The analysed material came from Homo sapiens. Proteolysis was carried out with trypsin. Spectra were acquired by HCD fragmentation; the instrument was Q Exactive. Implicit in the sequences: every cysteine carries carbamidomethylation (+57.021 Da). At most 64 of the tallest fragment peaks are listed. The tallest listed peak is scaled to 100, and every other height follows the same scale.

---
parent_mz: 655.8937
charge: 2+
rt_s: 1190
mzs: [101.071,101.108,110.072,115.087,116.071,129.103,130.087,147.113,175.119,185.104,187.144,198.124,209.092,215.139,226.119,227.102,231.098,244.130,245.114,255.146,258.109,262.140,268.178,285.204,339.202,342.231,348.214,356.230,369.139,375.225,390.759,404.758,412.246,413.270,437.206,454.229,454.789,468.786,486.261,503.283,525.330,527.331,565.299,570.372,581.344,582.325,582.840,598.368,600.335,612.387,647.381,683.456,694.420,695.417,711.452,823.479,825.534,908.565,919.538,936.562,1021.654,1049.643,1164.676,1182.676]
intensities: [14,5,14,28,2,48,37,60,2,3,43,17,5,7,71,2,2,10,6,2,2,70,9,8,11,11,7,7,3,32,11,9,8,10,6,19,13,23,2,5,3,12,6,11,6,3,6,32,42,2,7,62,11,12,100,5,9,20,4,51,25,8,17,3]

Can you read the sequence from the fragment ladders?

The 2+ precursor ion, m/z 655.8937, has neutral mass 1309.773 Da.

Stepping through the y ions from the C-terminus, beginning from water plus a proton (19.018):
y1 147.113: +128.095 = K
y2 262.140: +115.027 = D
y3 375.225: +113.085 = L/I
y4 503.283: +128.058 = Q
y5 600.335: +97.052 = P
y? 1182.676: +582.341 = residues left unassigned
The gap from the last y ion to the whole peptide (MH+) is 128.10, which corresponds to K

b ladder, starting at 1.007 for a proton, read from the N-terminus:
b2 285.204: +284.197 = a gap that could be K + R
b4 527.331: +242.127 = a gap that could be E + L/I, or K + N
b5 598.368: +71.037 = A
b6 711.452: +113.084 = L/I
b8 936.562: +225.110 = a gap that could be P + Q
b9 1049.643: +113.081 = L/I
b10 1164.676: +115.033 = D
Spacing between the final b ion and MH+ minus water: 128.09 = K

Given the precursor mass, the b ion at 285.204 and the y ion at 1182.676 break bonds that are 156.09 apart: R

The steps fix KR[242.127]ALPQLDK, where a mass stands for residues that they leave open. Read L as L or I.

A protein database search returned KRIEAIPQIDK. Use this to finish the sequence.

- IE: calculated 242.127, observed 242.127
The whole peptide comes to 1309.772 Da, against 1309.773 measured.

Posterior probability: 99%
Identified fragments:
mz,ion
101.07,Q immonium
101.11,a1
129.10,y1-H2O
130.09,y1-NH3
147.11,y1
198.12,int(PQ-CO)
226.12,int(PQ)
244.13,y2-H2O
245.11,y2-NH3
262.14,y2
268.18,b2-NH3
285.20,b2
339.20,int(IPQ)
356.23,b6++
375.23,y3
404.76,b7++
454.23,int(PQID)
468.79,b8++
486.26,y4-NH3
503.28,y4
525.33,b9++
527.33,b4
570.37,a5
581.34,b5-NH3
582.33,y5-H2O
582.84,b10++
598.37,b5
600.34,y5
647.38,parent-NH3++
683.46,a6
694.42,b6-NH3
711.45,b6
908.57,a8
919.54,b8-NH3
936.56,b8
1021.65,a9
1049.64,b9
1164.68,b10
1182.68,y10